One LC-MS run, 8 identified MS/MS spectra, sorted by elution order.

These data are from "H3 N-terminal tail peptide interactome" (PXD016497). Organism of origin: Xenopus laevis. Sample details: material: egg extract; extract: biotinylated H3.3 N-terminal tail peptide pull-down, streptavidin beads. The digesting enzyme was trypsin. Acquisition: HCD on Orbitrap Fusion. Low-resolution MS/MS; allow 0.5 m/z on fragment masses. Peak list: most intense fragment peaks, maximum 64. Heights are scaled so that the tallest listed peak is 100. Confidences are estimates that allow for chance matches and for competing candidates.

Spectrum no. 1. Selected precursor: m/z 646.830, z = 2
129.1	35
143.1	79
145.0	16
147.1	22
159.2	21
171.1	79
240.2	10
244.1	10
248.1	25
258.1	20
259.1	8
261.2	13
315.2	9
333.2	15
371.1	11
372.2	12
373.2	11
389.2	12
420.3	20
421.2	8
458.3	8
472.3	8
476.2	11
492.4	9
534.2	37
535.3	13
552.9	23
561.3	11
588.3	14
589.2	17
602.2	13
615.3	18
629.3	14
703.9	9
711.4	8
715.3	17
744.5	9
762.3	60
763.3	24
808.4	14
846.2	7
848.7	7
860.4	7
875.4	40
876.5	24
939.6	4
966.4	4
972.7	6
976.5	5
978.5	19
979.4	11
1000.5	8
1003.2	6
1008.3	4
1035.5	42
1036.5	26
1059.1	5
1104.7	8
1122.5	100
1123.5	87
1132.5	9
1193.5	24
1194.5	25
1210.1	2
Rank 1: VASGCLDINSSVK
Estimated probability: 99%
Modifications: none; Formula: C53H93N15O20S; Share of listed intensity explained: 65%; Bonds covered: 10 of 12
Fragment matches:
129.1	35	y1-H2O
143.1	79	a2
145.0	16	?
147.1	22	y1
159.2	21	?
171.1	79	b2
240.2	10	b3-H2O
244.1	10	?
248.1	25	?
258.1	20	b3
259.1	8	?
261.2	13	?
315.2	9	?
333.2	15	y3
371.1	11	?
372.2	12	?
373.2	11	?
389.2	12	?
420.3	20	y4
421.2	8	y4 iso1
458.3	8	?
472.3	8	?
476.2	11	?
492.4	9	?
534.2	37	y5
535.3	13	y5 iso1
552.9	23	?
561.3	11	?
588.3	14	?
589.2	17	?
602.2	13	?
615.3	18	?
629.3	14	y6-H2O
703.9	9	?
711.4	8	?
715.3	17	?
744.5	9	?
762.3	60	y7
763.3	24	y7 iso1
808.4	14	?
846.2	7	?
848.7	7	?
860.4	7	?
875.4	40	y8
876.5	24	y8 iso1
939.6	4	?
966.4	4	?
972.7	6	?
976.5	5	?
978.5	19	y9
979.4	11	y9 iso1
1000.5	8	?
1003.2	6	?
1008.3	4	?
1035.5	42	y10
1036.5	26	y10 iso1
1059.1	5	?
1104.7	8	y11-H2O
1122.5	100	y11
1123.5	87	y11 iso1
1132.5	9	?
1193.5	24	y12
1194.5	25	?
1210.1	2	?

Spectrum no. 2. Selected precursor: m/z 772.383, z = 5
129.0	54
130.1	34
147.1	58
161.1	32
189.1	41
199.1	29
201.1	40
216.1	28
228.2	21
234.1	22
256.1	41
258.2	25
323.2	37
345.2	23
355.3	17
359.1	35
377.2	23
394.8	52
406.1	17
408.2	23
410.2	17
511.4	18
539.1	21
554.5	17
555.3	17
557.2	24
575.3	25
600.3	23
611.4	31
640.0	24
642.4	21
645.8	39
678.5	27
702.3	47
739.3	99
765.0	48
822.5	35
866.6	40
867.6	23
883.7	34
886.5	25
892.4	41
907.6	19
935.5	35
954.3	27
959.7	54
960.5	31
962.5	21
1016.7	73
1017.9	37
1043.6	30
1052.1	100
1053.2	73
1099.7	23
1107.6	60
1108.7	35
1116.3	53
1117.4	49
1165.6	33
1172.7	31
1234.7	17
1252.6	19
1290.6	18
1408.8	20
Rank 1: TSSTPTPPQSTVGSAEVQANGESVHHVTVVVRPDDGSK
Estimated probability: 90%
Modifications: none; Formula: C161H261N49O61; Share of listed intensity explained: 41%; Bonds covered: 16 of 37
Fragment matches:
129.0	54	y1-H2O
130.1	34	?
147.1	58	y1
161.1	32	a2
189.1	41	b2
199.1	29	?
201.1	40	?
216.1	28	y2-H2O
228.2	21	?
234.1	22	y2
256.1	41	?
258.2	25	b3-H2O
323.2	37	?
345.2	23	?
355.3	17	?
359.1	35	b4-H2O
377.2	23	b4
394.8	52	?
406.1	17	y4
408.2	23	?
410.2	17	?
511.4	18	?
539.1	21	?
554.5	17	?
555.3	17	?
557.2	24	b6-H2O
575.3	25	b6
600.3	23	y6-H2O
611.4	31	?
640.0	24	?
642.4	21	?
645.8	39	?
678.5	27	?
702.3	47	?
739.3	99	?
765.0	48	?
822.5	35	?
866.6	40	y16 2+
867.6	23	?
883.7	34	?
886.5	25	?
892.4	41	y26 3+
907.6	19	?
935.5	35	?
954.3	27	?
959.7	54	y18 2+
960.5	31	?
962.5	21	?
1016.7	73	y19 2+
1017.9	37	?
1043.6	30	?
1052.1	100	y20 2+
1053.2	73	?
1099.7	23	?
1107.6	60	b23 2+
1108.7	35	?
1116.3	53	y21 2+
1117.4	49	?
1165.6	33	y22 2+
1172.7	31	y11
1234.7	17	?
1252.6	19	?
1290.6	18	?
1408.8	20	y13

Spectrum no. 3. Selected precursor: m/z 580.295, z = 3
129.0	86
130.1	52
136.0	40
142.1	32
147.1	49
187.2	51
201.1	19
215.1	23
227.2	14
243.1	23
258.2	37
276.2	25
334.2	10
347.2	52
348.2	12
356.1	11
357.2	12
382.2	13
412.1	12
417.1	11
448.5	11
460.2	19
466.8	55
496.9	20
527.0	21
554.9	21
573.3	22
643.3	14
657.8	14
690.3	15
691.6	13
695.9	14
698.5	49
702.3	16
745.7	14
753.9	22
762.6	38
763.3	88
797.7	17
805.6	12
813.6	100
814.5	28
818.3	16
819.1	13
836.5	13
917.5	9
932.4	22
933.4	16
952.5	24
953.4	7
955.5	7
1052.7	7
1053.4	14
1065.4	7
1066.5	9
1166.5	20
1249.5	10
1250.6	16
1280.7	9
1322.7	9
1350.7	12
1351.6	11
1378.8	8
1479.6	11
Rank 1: LTEMRDQYELLAEK
Estimated probability: 99%
Modifications: none; Formula: C75H123N19O26S; Share of listed intensity explained: 49%; Bonds covered: 10 of 13
Fragment matches:
129.0	86	y1-H2O
130.1	52	?
136.0	40	immonium Y
142.1	32	?
147.1	49	y1
187.2	51	a2
201.1	19	?
215.1	23	b2
227.2	14	?
243.1	23	?
258.2	37	y2-H2O
276.2	25	y2
334.2	10	?
347.2	52	y3
348.2	12	?
356.1	11	?
357.2	12	?
382.2	13	?
412.1	12	?
417.1	11	?
448.5	11	?
460.2	19	y4
466.8	55	?
496.9	20	?
527.0	21	?
554.9	21	y9 2+
573.3	22	y5
643.3	14	?
657.8	14	?
690.3	15	?
691.6	13	?
695.9	14	?
698.5	49	y11 2+
702.3	16	y6
745.7	14	?
753.9	22	y12-H2O 2+
762.6	38	?
763.3	88	y12 2+
797.7	17	?
805.6	12	?
813.6	100	y13 2+
814.5	28	?
818.3	16	?
819.1	13	?
836.5	13	?
917.5	9	?
932.4	22	?
933.4	16	?
952.5	24	?
953.4	7	?
955.5	7	?
1052.7	7	?
1053.4	14	?
1065.4	7	?
1066.5	9	?
1166.5	20	b9
1249.5	10	?
1250.6	16	?
1280.7	9	?
1322.7	9	?
1350.7	12	?
1351.6	11	?
1378.8	8	?
1479.6	11	?

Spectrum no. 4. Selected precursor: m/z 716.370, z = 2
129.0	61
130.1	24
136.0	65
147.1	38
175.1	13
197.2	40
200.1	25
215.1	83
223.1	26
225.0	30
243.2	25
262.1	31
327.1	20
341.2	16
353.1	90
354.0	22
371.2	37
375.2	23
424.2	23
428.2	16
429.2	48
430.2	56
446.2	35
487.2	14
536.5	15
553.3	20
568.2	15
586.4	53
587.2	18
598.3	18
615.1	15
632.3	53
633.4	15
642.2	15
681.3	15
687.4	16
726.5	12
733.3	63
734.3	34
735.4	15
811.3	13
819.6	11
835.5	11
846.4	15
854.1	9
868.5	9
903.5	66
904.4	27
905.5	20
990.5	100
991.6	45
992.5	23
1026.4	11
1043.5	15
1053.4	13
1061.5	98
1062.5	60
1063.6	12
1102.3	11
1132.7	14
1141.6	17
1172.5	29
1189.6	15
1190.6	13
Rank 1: ELQASGLTGEALDK
Estimated probability: 99%
Modifications: none; Formula: C60H102N16O24; Share of listed intensity explained: 65%; Bonds covered: 11 of 13
Fragment matches:
129.0	61	y1-H2O
130.1	24	?
136.0	65	?
147.1	38	y1
175.1	13	?
197.2	40	?
200.1	25	?
215.1	83	a2
223.1	26	?
225.0	30	b2-H2O
243.2	25	b2
262.1	31	y2
327.1	20	?
341.2	16	?
353.1	90	b3-H2O
354.0	22	b3-H2O iso1
371.2	37	b3
375.2	23	y3
424.2	23	?
428.2	16	?
429.2	48	y4-NH3
430.2	56	?
446.2	35	y4
487.2	14	?
536.5	15	?
553.3	20	?
568.2	15	b6-H2O
586.4	53	b6
587.2	18	b6 iso1
598.3	18	?
615.1	15	?
632.3	53	y6
633.4	15	y6 iso1
642.2	15	?
681.3	15	b7-H2O
687.4	16	?
726.5	12	?
733.3	63	y7
734.3	34	y7 iso1
735.4	15	?
811.3	13	?
819.6	11	?
835.5	11	?
846.4	15	y8
854.1	9	?
868.5	9	?
903.5	66	y9
904.4	27	y9 iso1
905.5	20	?
990.5	100	y10
991.6	45	y10 iso1
992.5	23	?
1026.4	11	?
1043.5	15	y11-H2O
1053.4	13	?
1061.5	98	y11
1062.5	60	y11 iso1
1063.6	12	?
1102.3	11	?
1132.7	14	?
1141.6	17	?
1172.5	29	?
1189.6	15	y12
1190.6	13	y12 iso1

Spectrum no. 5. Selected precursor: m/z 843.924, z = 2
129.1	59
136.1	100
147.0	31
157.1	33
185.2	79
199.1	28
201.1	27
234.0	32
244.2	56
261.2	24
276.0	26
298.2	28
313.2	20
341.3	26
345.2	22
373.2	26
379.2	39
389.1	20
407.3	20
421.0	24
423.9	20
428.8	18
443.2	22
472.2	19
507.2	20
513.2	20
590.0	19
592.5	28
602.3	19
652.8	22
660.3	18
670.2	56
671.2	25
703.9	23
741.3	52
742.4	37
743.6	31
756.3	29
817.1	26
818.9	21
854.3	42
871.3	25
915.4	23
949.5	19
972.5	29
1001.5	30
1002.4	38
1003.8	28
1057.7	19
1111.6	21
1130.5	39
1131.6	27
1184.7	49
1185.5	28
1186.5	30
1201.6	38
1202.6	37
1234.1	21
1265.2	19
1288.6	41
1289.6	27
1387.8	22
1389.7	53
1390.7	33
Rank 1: LALTSAEFLAYQCEK
Estimated probability: 99%
Modifications: none; Formula: C76H119N17O24S; Share of listed intensity explained: 43%; Bonds covered: 12 of 14
Fragment matches:
129.1	59	y1-H2O
136.1	100	immonium Y
147.0	31	y1
157.1	33	a2
185.2	79	b2
199.1	28	?
201.1	27	?
234.0	32	?
244.2	56	?
261.2	24	?
276.0	26	?
298.2	28	b3
313.2	20	?
341.3	26	?
345.2	22	?
373.2	26	?
379.2	39	y3
389.1	20	?
407.3	20	?
421.0	24	?
423.9	20	?
428.8	18	?
443.2	22	?
472.2	19	?
507.2	20	y4
513.2	20	?
590.0	19	?
592.5	28	?
602.3	19	?
652.8	22	?
660.3	18	?
670.2	56	y5
671.2	25	y5 iso1
703.9	23	?
741.3	52	y6
742.4	37	?
743.6	31	?
756.3	29	?
817.1	26	?
818.9	21	?
854.3	42	y7
871.3	25	?
915.4	23	?
949.5	19	?
972.5	29	?
1001.5	30	y8
1002.4	38	?
1003.8	28	?
1057.7	19	?
1111.6	21	?
1130.5	39	y9
1131.6	27	y9 iso1
1184.7	49	?
1185.5	28	?
1186.5	30	?
1201.6	38	y10
1202.6	37	?
1234.1	21	?
1265.2	19	?
1288.6	41	y11
1289.6	27	y11 iso1
1387.8	22	?
1389.7	53	y12
1390.7	33	y12 iso1

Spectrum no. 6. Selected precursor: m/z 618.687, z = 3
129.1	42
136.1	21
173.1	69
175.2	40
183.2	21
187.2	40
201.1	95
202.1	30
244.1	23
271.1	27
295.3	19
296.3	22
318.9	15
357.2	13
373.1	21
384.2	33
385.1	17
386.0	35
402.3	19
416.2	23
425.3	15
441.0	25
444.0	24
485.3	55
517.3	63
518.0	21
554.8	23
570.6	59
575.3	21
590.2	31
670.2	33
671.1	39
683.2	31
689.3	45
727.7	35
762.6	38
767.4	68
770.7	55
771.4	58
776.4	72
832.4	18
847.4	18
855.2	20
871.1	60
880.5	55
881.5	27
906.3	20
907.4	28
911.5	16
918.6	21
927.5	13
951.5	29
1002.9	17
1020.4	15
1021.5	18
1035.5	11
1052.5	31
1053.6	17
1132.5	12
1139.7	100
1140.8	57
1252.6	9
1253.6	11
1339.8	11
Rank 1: LSLSNSISTALHITQLR
Estimated probability: 99%
Modifications: none; Formula: C80H140N24O26; Share of listed intensity explained: 54%; Bonds covered: 14 of 16
Fragment matches:
129.1	42	?
136.1	21	?
173.1	69	a2
175.2	40	y1
183.2	21	?
187.2	40	?
201.1	95	b2
202.1	30	?
244.1	23	?
271.1	27	y2-NH3
295.3	19	?
296.3	22	b3-H2O
318.9	15	?
357.2	13	?
373.1	21	?
384.2	33	y6 2+
385.1	17	?
386.0	35	?
402.3	19	?
416.2	23	y3
425.3	15	?
441.0	25	y7 2+
444.0	24	?
485.3	55	y13 3+
517.3	63	y4
518.0	21	y9-H2O 2+
554.8	23	?
570.6	59	y10 2+
575.3	21	?
590.2	31	?
670.2	33	y12 2+
671.1	39	?
683.2	31	?
689.3	45	?
727.7	35	y13 2+
762.6	38	?
767.4	68	y6
770.7	55	?
771.4	58	y14 2+
776.4	72	?
832.4	18	?
847.4	18	?
855.2	20	?
871.1	60	y16 2+
880.5	55	y7
881.5	27	y7 iso1
906.3	20	?
907.4	28	?
911.5	16	?
918.6	21	?
927.5	13	?
951.5	29	y8
1002.9	17	?
1020.4	15	?
1021.5	18	?
1035.5	11	?
1052.5	31	y9
1053.6	17	y9 iso1
1132.5	12	?
1139.7	100	y10
1140.8	57	y10 iso1
1252.6	9	y11
1253.6	11	?
1339.8	11	y12

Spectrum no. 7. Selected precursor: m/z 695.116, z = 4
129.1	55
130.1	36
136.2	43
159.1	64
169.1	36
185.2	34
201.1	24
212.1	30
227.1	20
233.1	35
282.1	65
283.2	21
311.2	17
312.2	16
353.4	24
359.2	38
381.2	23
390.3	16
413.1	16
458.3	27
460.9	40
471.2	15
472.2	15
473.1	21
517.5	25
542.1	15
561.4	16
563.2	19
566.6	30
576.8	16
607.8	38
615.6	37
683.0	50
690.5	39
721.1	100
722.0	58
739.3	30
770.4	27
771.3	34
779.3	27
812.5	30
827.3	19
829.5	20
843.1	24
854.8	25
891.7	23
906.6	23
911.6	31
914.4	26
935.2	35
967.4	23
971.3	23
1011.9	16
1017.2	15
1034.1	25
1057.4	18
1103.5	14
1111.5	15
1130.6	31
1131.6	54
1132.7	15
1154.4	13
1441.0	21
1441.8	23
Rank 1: KPLLNSGAWFDAIENDNLHAIVPSR
Estimated probability: 90%
Modifications: none; Formula: C125H193N35O37; Share of listed intensity explained: 21%; Bonds covered: 10 of 24
Fragment matches:
129.1	55	?
130.1	36	?
136.2	43	?
159.1	64	immonium W
169.1	36	?
185.2	34	?
201.1	24	?
212.1	30	?
227.1	20	b4 2+
233.1	35	?
282.1	65	?
283.2	21	?
311.2	17	a3
312.2	16	?
353.4	24	?
359.2	38	y3
381.2	23	?
390.3	16	y7 2+
413.1	16	?
458.3	27	y4
460.9	40	?
471.2	15	?
472.2	15	?
473.1	21	?
517.5	25	?
542.1	15	?
561.4	16	y10 2+
563.2	19	?
566.6	30	b5
576.8	16	?
607.8	38	?
615.6	37	b11 2+
683.0	50	y12 2+
690.5	39	?
721.1	100	?
722.0	58	?
739.3	30	y13 2+
770.4	27	?
771.3	34	?
779.3	27	y7
812.5	30	?
827.3	19	?
829.5	20	?
843.1	24	?
854.8	25	?
891.7	23	?
906.6	23	?
911.6	31	?
914.4	26	?
935.2	35	?
967.4	23	b9
971.3	23	?
1011.9	16	?
1017.2	15	?
1034.1	25	?
1057.4	18	?
1103.5	14	?
1111.5	15	?
1130.6	31	?
1131.6	54	?
1132.7	15	?
1154.4	13	?
1441.0	21	?
1441.8	23	?

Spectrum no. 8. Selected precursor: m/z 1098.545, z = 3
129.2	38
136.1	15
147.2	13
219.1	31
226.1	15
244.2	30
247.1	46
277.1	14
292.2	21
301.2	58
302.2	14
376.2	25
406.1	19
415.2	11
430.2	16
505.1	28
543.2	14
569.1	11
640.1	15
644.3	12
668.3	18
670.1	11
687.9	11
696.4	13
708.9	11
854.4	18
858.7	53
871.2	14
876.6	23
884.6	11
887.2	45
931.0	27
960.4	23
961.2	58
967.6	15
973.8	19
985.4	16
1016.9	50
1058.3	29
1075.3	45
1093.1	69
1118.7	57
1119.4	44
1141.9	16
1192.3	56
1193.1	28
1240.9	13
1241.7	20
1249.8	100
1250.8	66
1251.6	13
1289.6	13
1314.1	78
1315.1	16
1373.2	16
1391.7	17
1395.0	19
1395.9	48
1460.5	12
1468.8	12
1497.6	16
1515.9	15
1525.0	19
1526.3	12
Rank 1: VFEEYKDFSTQFGPVECLNTRLFLEGPK
Estimated probability: 99%
Modifications: none; Formula: C152H225N35O45S; Share of listed intensity explained: 55%; Bonds covered: 17 of 27
Fragment matches:
129.2	38	y1-H2O
136.1	15	immonium Y
147.2	13	y1
219.1	31	a2
226.1	15	y2-H2O
244.2	30	y2
247.1	46	b2
277.1	14	?
292.2	21	?
301.2	58	y3
302.2	14	?
376.2	25	b3
406.1	19	?
415.2	11	?
430.2	16	y4
505.1	28	b4
543.2	14	y5
569.1	11	?
640.1	15	?
644.3	12	y11 2+
668.3	18	b5
670.1	11	?
687.9	11	b11 2+
696.4	13	?
708.9	11	?
854.4	18	?
858.7	53	y15 2+
871.2	14	?
876.6	23	?
884.6	11	?
887.2	45	y16 2+
931.0	27	?
960.4	23	y17 2+
961.2	58	?
967.6	15	?
973.8	19	y25 3+
985.4	16	?
1016.9	50	y26 3+
1058.3	29	b8
1075.3	45	y19 2+
1093.1	69	?
1118.7	57	y20 2+
1119.4	44	?
1141.9	16	?
1192.3	56	y21 2+
1193.1	28	?
1240.9	13	?
1241.7	20	?
1249.8	100	y22 2+
1250.8	66	?
1251.6	13	?
1289.6	13	?
1314.1	78	y23 2+
1315.1	16	?
1373.2	16	?
1391.7	17	?
1395.0	19	y24 2+
1395.9	48	?
1460.5	12	?
1468.8	12	?
1497.6	16	b25 2+
1515.9	15	?
1525.0	19	?
1526.3	12	?